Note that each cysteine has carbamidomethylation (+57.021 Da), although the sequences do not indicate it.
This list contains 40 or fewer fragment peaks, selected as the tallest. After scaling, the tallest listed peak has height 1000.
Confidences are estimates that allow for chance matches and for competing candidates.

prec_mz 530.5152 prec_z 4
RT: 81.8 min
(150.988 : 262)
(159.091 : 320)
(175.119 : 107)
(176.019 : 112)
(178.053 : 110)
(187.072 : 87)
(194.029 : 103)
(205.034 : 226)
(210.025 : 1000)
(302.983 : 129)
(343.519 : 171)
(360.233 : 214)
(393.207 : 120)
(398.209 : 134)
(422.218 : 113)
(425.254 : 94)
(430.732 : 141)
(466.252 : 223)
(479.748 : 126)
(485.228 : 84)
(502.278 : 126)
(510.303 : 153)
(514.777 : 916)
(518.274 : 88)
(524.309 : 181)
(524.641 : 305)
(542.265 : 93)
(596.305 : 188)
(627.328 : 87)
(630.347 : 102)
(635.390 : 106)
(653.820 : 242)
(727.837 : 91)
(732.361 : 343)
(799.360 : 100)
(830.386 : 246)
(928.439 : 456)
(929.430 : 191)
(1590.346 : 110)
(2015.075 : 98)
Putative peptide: IRMEPWDYPAKQEDKGR [99%]
Modified residues: none
Elemental formula: C93H143N27O28S
Calculated monoisotopic mass: 2118.0317 Da
Backbone bonds with an ion: 10 of 16
Organism: Homo sapiens
Observed mass: 2118.032 Da
Peak identities:
y9++ 514.777
b7 928.439
y6 732.361
y4+++ 159.091
y11++ 653.820
y8++ 466.252
y3 360.233
y10++ 596.305
y9+++ 343.519
y7++ 430.732
b6-H2O++ 398.209
y7-NH3++ 422.218
y1 175.119
b5 627.328

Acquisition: Species in the dataset: Homo sapiens and Mus musculus. enzyme=trypsin. Acquisition was done on Q Exactive.